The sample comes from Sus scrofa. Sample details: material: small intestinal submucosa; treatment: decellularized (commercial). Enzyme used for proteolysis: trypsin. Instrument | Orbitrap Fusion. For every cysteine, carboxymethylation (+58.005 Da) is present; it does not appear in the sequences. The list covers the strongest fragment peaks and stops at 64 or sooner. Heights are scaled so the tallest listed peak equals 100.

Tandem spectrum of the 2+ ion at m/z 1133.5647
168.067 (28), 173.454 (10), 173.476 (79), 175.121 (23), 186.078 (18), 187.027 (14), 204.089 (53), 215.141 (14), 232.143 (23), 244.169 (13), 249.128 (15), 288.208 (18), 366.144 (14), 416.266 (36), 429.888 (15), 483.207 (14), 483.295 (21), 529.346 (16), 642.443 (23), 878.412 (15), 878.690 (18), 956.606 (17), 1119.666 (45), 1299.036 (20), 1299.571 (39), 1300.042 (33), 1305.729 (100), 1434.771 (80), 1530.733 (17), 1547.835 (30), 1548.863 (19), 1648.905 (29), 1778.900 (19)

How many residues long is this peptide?
It has 21 residues.

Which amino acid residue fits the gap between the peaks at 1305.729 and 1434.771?
Gap: 129.042 | Match: glutamate (E) | Residue mass: 129.043

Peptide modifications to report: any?
Nope.

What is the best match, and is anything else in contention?
1. ATNSDETIEGEYNTVLLAIGR: high

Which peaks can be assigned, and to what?
1305.729 = y12; 1434.771 = y13; 1119.666 = y10; 416.266 = y4; 1648.905 = y15; 642.443 = y6; 175.121 = y1; 232.143 = y2; 956.606 = y9; 529.346 = y5; 215.141 = internal-TI

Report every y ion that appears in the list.
y1, y2, y4, y5, y6, y9, y10, y12, y13 and y15.

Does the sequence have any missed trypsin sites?
No, none.

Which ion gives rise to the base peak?
The ion y12 accounts for m/z 1305.729: the last 12 residues (GEYNTVLLAIGR), charge 1+.